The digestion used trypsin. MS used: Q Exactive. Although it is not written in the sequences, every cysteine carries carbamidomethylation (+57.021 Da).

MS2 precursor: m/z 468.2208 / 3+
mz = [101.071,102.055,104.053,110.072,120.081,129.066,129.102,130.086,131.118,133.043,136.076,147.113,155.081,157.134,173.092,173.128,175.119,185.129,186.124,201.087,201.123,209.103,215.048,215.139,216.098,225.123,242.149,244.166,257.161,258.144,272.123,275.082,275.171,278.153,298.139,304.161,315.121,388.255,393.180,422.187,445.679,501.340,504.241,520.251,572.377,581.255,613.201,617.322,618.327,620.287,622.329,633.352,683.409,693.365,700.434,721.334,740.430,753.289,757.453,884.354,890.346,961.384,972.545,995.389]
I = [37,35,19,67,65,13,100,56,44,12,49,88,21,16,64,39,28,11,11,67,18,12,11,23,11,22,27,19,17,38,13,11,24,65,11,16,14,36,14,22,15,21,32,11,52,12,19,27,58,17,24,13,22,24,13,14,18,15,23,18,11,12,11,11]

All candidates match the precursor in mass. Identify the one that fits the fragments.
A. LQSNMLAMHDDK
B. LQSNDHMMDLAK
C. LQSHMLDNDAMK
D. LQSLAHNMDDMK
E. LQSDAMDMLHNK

Answer D: LQSLAHNMDDMK. Match counts for b and y ions: 3 for A, 3 for B, 4 for C, 9 for D and 3 for E.

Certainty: almost certain, 99%
Peak labels: Imm-Q at 101.07; Imm-M at 104.05; Imm-H at 110.07; y1-H2O at 129.10; y1-NH3 at 130.09; y1 at 147.11; b2-NH3 at 225.12; b2 at 242.15; y2 at 278.15; y3 at 393.18; y7^2+ at 445.68; y10^2+ at 581.26; y6 at 753.29; y7 at 890.35; y8 at 961.38
Further peaks fit a co-eluting peptide: AEACNTGQALLQK, 3+, precursor 468.57. Ions: b2 at 201.09; b3 at 272.12; y2 at 275.17; y3 at 388.26; y4 at 501.34; y5 at 572.38; y6 at 700.43; y7 at 757.45; y9 at 972.55